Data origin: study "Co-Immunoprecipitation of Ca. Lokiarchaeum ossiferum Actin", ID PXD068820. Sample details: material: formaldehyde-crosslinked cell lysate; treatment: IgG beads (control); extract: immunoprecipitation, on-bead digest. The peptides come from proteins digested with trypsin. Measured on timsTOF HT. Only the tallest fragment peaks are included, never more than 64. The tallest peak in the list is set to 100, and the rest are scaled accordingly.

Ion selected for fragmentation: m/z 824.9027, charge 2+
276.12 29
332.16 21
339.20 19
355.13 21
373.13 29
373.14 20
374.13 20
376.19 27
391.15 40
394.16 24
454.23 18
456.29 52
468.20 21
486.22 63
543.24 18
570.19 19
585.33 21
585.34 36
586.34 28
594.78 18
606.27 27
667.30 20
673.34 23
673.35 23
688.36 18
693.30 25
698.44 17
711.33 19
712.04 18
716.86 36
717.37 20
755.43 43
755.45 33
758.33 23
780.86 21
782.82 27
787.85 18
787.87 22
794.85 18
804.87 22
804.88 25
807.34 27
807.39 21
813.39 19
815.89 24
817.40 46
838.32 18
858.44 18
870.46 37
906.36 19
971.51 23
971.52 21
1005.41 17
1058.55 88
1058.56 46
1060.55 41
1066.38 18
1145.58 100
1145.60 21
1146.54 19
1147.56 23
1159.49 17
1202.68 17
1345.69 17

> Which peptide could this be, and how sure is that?
DTSSISSTDGLEPIAR
Chance of being right: 99%

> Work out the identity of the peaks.
276.12 [a3], 373.13 [b4-H2O], 391.15 [b4], 456.29 [y4], 486.22 [b5-H2O], 585.33 [y5], 673.35 [y13++], 716.86 [y14++], 755.45 [y7], 815.89 [p-H2O++], 870.46 [y8], 971.52 [y9], 1058.55 [y10], 1145.58 [y11], 1345.69 [y13]